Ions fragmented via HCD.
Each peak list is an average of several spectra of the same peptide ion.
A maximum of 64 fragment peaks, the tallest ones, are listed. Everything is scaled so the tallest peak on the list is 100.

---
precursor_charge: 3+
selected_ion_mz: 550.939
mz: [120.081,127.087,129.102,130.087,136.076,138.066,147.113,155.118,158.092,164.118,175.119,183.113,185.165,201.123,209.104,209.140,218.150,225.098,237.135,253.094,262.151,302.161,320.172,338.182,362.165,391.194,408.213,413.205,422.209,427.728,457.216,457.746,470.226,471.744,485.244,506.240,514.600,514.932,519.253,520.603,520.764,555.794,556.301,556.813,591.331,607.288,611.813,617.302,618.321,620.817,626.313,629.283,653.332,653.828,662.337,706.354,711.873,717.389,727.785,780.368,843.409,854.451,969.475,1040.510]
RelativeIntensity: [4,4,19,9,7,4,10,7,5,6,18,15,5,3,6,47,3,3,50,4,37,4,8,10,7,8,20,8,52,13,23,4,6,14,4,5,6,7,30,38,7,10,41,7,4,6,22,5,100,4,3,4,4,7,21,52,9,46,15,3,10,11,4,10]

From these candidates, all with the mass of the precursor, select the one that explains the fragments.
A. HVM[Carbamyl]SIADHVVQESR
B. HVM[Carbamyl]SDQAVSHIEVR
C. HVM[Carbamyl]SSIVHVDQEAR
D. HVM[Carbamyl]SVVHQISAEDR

A. Matched b and y ions by option: 14 for A, 3 for B, 3 for C and 3 for D.

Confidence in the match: 0.99
Fragment assignments: 175.119 is y1, 262.151 is y2, 391.194 is y3, 519.253 is y4, 618.321 is y5, 717.389 is y6, 854.451 is y7, 427.728 is y7^2, 969.475 is y8, 485.244 is y8^2, 1040.510 is y9, 520.764 is y9^2, 620.817 is y11^2, 237.135 is b2, 158.092 is y1-NH3, 611.813 is y11-H2O^2, 209.140 is a2, 183.113 is internal SI-H2O, 201.123 is internal SI, 225.098 is internal DH-CO, 253.094 is internal DH